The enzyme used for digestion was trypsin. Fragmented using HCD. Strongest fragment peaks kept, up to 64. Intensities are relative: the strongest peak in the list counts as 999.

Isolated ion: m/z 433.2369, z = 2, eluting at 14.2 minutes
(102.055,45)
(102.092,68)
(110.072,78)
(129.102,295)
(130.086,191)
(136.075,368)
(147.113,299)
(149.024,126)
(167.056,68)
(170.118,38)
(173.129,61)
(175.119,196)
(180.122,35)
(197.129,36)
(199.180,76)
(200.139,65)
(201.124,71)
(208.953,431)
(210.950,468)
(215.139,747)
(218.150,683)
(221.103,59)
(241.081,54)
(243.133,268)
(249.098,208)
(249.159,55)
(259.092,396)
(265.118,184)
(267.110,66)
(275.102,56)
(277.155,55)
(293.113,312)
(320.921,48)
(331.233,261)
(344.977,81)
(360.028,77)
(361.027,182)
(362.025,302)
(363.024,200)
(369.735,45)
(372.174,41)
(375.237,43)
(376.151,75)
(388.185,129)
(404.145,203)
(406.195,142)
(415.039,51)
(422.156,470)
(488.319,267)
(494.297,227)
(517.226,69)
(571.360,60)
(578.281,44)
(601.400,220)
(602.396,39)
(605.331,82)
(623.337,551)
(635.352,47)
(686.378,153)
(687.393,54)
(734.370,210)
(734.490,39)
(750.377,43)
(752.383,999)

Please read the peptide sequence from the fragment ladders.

Converting the precursor at m/z 433.2369 (2+) to neutral mass gives 864.459 Da.

From the C-terminus, the y series, with water plus one proton (19.018) as its origin:
y1 147.113: +128.095 = K
y2 218.150: +71.037 = A
y3 331.233: +113.083 = L/I
y4 494.297: +163.064 = Y
y5 623.337: +129.040 = E
y6 752.383: +129.046 = E
Difference between MH+ and the last y ion: 113.08 = L/I

b ions, from the N-terminus, starting at a proton (1.007):
b2 243.133: +242.126 = maybe E + L/I, or K + N; order not shown
b3 372.174: +129.041 = E

The peptide in the match is IEEYIAK, at 864.459 Da by calculation. These steps cannot tell L from I.

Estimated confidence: 99%
What each peak is: 102.06 (imm. E), 129.10 (y1-H2O), 130.09 (y1-NH3), 136.08 (imm. Y), 147.11 (y1), 200.14 (y2-H2O), 201.12 (y2-NH3), 215.14 (a2), 218.15 (y2), 241.08 (int(EE-H2O)), 243.13 (b2), 249.16 (int(YI-CO)), 259.09 (int(EE)), 265.12 (int(EY-CO)), 275.10 (int(EY-H2O)), 277.16 (int(YI)), 293.11 (int(EY)), 331.23 (y3), 372.17 (b3), 388.19 (int(EYI-H2O)), 404.15 (int(EEY-H2O)), 406.20 (int(EYI)), 422.16 (int(EEY)), 494.30 (y4), 517.23 (b4-H2O), 605.33 (y5-H2O), 623.34 (y5), 734.37 (y6-H2O), 752.38 (y6)